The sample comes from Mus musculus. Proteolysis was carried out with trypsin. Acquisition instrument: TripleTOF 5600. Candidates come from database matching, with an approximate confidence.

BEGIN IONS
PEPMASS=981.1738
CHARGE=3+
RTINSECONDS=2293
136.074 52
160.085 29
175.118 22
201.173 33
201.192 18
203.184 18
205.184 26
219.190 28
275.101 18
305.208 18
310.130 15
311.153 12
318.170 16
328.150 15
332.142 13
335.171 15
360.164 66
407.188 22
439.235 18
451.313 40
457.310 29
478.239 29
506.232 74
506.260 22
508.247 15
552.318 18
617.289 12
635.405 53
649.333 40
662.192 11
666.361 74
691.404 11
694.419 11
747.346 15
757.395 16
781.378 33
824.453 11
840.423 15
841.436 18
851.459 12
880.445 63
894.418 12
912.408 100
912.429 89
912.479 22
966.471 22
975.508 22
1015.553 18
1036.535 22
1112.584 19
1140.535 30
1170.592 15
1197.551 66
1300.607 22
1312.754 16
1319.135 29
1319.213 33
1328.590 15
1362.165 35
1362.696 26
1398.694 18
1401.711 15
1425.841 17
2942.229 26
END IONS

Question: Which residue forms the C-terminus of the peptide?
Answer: Arginine, symbol R.

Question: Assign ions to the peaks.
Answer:
  136.074 Y immonium
  175.118 y1
  275.101 b2-H2O
  439.235 y3
  478.239 a4
  506.232 b4
  506.260 int(PPPDV)
  552.318 y4
  649.333 y5-NH3
  666.361 y5
  781.378 y6
  880.445 y7
  894.418 b8-H2O
  912.429 b8
  975.508 precursor-NH3^3
  1015.553 y15^2
  1112.584 y17-H2O^2
  1140.535 b10
  1197.551 b11
  1300.607 a12
  1312.754 y8
  1328.590 b12
  1425.841 y9

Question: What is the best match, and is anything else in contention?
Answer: (ac)-SYGRPPPDVEGMTSLK(itraq8)VDNLTYR - 0.99

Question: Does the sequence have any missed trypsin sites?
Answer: The count is 1, after K16.

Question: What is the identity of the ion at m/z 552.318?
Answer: The annotation at m/z 552.318 is y4, which stands for the last 4 residues (LTYR), charge 1+.